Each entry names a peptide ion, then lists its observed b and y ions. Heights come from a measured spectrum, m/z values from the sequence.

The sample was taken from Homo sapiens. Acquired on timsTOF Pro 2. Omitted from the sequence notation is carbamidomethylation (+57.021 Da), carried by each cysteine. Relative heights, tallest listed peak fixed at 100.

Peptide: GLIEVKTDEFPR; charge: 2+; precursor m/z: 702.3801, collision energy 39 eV
272.172=76 y2
284.197=86 b3
413.239=55 b4
419.240=33 y3
512.308=59 b5
548.283=55 y4
640.403=16 b6
663.310=55 y5
741.451=59 b7
764.357=100 y6
856.477=49 b8
892.452=49 y7
985.520=8 b9
991.521=82 y8
1120.563=44 y9
1233.647=48 y10

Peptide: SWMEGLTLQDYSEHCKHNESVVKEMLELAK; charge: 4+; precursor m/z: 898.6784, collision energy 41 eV
274.119=100 b2
405.159=15 b3
534.202=41 b4
573.361=36 y5
591.223=30 b5
704.307=52 b6
704.401=50 y6
813.930=37 y14^2+
918.439=21 b8
961.539=41 y8
1108.978=65 b18^2+
1134.559=41 y19^2+
1246.708=12 y11
1337.634=39 y22^2+
1626.852=17 y14

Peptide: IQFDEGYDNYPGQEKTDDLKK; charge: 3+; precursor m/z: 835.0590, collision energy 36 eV
388.292=44 y3
389.218=33 b3
424.248=40 y7^2+
503.319=57 y4
504.245=61 b4
618.346=37 y5
629.836=51 y11^2+
633.288=37 b5
690.309=28 b6
719.393=27 y6
768.389=38 y13^2+
825.902=44 y14^2+
907.434=77 y15^2+
935.945=42 y16^2+
968.400=25 b8
976.531=24 y8
1000.466=39 y17^2+
1057.979=56 y18^2+
1058.443=48 b18^2+
1082.443=34 b9
1131.513=100 y19^2+
1195.543=22 y20^2+
1245.506=34 b10